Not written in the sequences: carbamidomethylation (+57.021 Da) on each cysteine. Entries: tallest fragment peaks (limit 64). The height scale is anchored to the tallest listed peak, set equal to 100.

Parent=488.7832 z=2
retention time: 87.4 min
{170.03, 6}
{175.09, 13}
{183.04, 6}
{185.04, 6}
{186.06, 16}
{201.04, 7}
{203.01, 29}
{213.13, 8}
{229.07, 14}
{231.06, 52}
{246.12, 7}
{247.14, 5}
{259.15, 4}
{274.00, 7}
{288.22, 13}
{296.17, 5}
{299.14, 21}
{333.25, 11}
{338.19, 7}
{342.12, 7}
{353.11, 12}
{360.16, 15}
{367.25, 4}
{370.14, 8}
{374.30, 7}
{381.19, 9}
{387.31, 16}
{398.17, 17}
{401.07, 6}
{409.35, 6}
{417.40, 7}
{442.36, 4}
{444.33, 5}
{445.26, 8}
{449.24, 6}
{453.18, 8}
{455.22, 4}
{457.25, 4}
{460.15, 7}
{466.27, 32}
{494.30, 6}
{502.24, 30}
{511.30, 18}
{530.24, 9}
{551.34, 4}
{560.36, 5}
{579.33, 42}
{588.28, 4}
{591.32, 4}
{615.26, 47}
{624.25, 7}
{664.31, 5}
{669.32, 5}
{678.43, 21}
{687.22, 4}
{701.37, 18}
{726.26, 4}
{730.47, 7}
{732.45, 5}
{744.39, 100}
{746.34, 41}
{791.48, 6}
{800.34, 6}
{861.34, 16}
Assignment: ANLVIGAYR
Est. probability: 99%
PTMs: none
Formula: C44H73N13O12
Calculated monoisotopic mass: 975.5502 Da
Mass error: +1.7 ppm
Bonds covered: 7 of 8
Peak labels:
175.09 y1
186.06 b2
299.14 b3
338.19 y2
381.19 b4-17
398.17 b4
409.35 y3
449.24 y4-17
466.27 y4
494.30 b5-17
511.30 b5
551.34 b6-17
579.33 y5
678.43 y6
791.48 y7

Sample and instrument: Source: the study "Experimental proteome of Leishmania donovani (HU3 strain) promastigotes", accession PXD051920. The sample under study is from Leishmania donovani. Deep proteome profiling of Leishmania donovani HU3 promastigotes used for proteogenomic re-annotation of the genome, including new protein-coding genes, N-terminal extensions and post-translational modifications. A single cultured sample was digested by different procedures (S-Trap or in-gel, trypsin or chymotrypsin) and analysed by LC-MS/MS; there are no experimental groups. Recorded for this sample: strain: HU3; material: promastigote cells; time: mid-logarithmic growth phase; medium: RPMI with 10% fetal bovine serum and hemin. Digestion: trypsin. Data were collected on LTQ Orbitrap Velos. Fragment m/z values are accurate only to about 0.5.